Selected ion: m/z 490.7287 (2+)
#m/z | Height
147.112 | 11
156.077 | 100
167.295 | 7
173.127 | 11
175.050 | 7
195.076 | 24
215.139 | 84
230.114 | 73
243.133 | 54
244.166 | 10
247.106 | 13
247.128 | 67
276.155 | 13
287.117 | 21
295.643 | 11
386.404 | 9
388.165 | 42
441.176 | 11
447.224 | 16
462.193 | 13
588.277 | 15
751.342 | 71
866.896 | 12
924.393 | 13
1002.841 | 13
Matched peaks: y_1 = 156.077 | b_2 = 230.114 | y_6 = 751.342 | y_3 = 388.165 | y_2 = 287.117 | y_5 = 588.277
Peptide call: TQYTVTMH
Match confidence: 99%
Theoretical neutral mass: 979.4433 Da
Precursor mass error: -0.5 ppm
Matched intensity: 45%
Backbone bonds with an ion: 5 of 7
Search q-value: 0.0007
From protein: Serine/threonine-protein kinase/endoribonuclease IRE2 (ERN2, Q76MJ5)
Measured neutral mass: 979.443 Da

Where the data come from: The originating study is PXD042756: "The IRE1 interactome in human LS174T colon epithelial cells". Sample from Homo sapiens. Recorded for this sample: strain: LS174T; material: colon epithelial cell line. Digestion: trypsin. Source instrument: Q Exactive. Peaks come from MaxQuant's processed lists, in which most multiply charged fragments are given as 1+.